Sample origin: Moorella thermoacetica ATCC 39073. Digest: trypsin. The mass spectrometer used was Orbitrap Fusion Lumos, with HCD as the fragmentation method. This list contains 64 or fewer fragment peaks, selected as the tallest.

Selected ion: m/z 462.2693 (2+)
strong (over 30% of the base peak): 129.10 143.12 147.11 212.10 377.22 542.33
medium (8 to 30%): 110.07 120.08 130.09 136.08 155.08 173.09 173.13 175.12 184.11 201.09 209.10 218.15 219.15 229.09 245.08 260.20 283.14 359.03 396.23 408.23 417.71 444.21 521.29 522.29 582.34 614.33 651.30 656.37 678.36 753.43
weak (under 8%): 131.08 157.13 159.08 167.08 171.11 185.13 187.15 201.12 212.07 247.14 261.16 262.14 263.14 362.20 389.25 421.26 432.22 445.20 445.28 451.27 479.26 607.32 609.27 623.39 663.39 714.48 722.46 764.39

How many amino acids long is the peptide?
A total of 9 residues.

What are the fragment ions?
147.11: y_1 +K
260.20: y_2 +L
445.28: y_4 +GQ
542.33: y_5 +P
656.37: y_6 +N
753.43: y_7 +P
377.22: y_7²⁺
171.11: b_2 +GL
479.26: b_5 +PNP
129.10: y_1-H2O
130.09: y_1-NH3
143.12: a_2
451.27: a_5
283.14: internal PGQ
396.23: internal PGQL

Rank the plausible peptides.
GLPNPGQLK - very high
Another precursor seems to contribute: FVAQAFGGK (2+), giving b_2 247.14, y_3 261.16, y_4 408.23, y_6 607.32, y_7 678.36